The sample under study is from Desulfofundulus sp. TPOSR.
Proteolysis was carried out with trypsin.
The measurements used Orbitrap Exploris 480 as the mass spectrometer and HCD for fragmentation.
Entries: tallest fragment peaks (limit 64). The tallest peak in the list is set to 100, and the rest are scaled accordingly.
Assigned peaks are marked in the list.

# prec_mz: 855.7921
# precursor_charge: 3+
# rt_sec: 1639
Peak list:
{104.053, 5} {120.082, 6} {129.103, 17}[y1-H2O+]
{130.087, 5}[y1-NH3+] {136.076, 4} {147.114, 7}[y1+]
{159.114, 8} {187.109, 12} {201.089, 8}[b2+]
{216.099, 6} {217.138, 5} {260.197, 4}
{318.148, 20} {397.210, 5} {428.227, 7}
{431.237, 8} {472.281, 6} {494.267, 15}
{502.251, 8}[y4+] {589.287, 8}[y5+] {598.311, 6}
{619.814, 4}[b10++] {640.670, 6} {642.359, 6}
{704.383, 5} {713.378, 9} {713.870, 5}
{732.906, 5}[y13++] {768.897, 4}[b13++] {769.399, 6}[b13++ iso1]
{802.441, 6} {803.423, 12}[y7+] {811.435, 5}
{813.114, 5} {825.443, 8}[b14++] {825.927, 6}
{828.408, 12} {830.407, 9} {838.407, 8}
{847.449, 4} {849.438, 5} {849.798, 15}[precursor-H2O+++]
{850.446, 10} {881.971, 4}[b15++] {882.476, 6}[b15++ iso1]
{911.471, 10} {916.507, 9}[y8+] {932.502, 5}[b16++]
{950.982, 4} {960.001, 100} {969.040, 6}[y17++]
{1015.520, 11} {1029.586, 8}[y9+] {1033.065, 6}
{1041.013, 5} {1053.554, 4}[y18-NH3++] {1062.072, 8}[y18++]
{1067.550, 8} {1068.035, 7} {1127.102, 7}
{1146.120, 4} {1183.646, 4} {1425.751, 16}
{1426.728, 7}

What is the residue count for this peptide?
Its length is 22 residues.

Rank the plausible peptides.
#1 EALEWSKKEHGLQIITLSPEEK - 99%

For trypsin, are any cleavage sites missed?
The enzyme failed to cut after K7 and K8, giving a count of 2.